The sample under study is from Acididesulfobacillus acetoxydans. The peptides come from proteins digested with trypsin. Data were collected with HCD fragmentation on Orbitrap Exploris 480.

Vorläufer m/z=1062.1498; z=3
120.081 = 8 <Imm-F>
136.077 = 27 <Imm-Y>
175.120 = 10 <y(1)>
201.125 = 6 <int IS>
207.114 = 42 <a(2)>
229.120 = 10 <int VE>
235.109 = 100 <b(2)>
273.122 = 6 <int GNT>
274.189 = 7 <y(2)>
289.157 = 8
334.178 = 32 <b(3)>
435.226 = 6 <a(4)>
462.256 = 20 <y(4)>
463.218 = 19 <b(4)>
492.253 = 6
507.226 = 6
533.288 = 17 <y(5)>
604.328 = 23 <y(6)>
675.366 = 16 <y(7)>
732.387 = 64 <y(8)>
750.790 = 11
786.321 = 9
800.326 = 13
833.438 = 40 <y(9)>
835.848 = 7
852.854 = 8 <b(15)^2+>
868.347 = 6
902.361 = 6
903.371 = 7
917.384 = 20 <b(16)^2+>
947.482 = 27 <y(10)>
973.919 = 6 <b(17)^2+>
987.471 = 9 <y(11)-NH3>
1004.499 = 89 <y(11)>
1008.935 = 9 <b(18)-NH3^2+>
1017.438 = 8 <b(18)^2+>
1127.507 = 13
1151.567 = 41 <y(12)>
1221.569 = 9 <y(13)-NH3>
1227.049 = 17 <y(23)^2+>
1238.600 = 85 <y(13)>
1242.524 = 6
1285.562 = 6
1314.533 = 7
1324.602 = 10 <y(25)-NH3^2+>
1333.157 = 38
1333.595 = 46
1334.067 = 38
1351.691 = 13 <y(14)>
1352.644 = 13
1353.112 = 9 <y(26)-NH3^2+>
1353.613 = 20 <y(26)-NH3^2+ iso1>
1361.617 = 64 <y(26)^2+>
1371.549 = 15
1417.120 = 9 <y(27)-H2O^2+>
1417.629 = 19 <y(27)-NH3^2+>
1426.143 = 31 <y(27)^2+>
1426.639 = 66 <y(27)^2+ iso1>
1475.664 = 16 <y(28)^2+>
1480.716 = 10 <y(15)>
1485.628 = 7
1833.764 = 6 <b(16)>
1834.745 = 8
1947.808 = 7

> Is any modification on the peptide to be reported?
Nope.

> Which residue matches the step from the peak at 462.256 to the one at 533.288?
The observed gap, 71.032, agrees with the residue mass of alanine (A), 71.037.

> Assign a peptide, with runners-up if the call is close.
YAVEGPDAEQREEDDEISFGNTGAAAGMVR
Probability correct: 99%

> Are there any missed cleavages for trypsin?
The peptide has 1, after R11.

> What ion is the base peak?
The peak at m/z 235.109 belongs to b(2), i.e. the first 2 residues (YA), charge 1+.

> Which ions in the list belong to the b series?
b2, b3, b4, b15, b16, b17 and b18.